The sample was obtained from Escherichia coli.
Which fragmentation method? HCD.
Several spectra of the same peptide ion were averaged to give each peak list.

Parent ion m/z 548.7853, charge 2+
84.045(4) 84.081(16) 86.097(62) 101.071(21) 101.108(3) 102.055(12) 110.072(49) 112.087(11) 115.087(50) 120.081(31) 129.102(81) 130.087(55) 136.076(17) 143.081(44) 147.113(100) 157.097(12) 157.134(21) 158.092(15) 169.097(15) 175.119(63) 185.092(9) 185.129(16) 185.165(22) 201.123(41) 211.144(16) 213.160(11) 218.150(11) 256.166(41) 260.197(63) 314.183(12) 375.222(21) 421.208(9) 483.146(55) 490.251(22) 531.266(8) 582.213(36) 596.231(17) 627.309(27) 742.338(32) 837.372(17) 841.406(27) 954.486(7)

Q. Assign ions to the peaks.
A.
147.113: y(1) +K
260.197: y(2) +I
375.222: y(3) +N(+0.98)
490.251: y(4) +D
627.309: y(5) +H
742.338: y(6) +D
841.406: y(7) +V
421.208: y(7)++
954.486: y(8) +L
143.081: b(2) +AA
256.166: b(3) +L
837.372: b(8)
129.102: y(1)-H2O
130.087: y(1)-NH3
115.087: a(2)
157.134: AL-CO internal
185.129: AL internal
185.165: LV-CO internal
213.160: LV internal
483.146: DHDN(+0.98) internal
84.081: imm(K-NH3)
86.097: imm(L/I)
101.108: imm(K)
110.072: imm(H)

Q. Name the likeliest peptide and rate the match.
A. AALVDHDN(+0.98)IK
Assignment confidence: very high, 99%